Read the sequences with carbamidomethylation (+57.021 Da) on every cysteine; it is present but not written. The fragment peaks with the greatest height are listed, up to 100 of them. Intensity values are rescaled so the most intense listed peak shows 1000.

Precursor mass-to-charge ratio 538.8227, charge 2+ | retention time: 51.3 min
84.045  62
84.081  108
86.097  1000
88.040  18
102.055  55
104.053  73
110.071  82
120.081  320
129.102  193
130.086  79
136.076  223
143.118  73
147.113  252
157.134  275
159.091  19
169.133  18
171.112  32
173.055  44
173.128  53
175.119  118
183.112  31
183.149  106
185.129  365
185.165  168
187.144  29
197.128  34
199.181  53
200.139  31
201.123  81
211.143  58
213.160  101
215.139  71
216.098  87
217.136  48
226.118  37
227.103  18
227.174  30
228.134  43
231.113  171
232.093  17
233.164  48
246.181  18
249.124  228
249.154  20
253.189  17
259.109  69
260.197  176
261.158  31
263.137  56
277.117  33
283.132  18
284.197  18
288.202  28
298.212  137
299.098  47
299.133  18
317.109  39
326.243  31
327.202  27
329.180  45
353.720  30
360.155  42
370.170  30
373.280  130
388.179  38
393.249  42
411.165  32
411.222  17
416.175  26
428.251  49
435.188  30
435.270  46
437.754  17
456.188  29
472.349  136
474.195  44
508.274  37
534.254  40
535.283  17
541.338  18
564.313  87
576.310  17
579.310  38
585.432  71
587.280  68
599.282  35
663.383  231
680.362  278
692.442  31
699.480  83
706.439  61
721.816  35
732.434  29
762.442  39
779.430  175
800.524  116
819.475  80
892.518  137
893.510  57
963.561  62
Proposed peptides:
1. LALVTADFVK (99%)
PTMs: none
Chemical formula: C51H85N11O14
Calculated mass: 1075.6277 Da
Precursor error: +2.9 ppm
Share of listed intensity explained: 43%
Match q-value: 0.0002
Organism: Psylliodes chrysocephalus
Ions assigned:
147.113 → y1
246.181 → y2
393.249 → y3
508.274 → y4
579.310 → y5
680.362 → y6
779.430 → y7
892.518 → y8
963.561 → y9
185.129 → b2
298.212 → b3
129.102 → y1-H2O
130.086 → y1-NH3
437.754 → y8-H2O^2+
157.134 → a2
284.197 → int(ALV)
435.188 → int(TADF)
84.081 → K-NH3 immonium
86.097 → L/I immonium
88.040 → D immonium
120.081 → F immonium
Probably mixed in: DGSGVVEFLR (2+), giving b2 173.055, y1 175.119, y2 288.202, b4 317.109, b5 416.175, y3 435.270, y4 564.313, y5 663.383, y7 819.475

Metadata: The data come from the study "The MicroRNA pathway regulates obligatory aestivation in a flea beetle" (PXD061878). Source organism: Psylliodes chrysocephalus. Experimental condition: material: whole body, adult females (pool of 4). Protease used: trypsin. For these measurements the instrument was Q Exactive and fragmentation was done by HCD.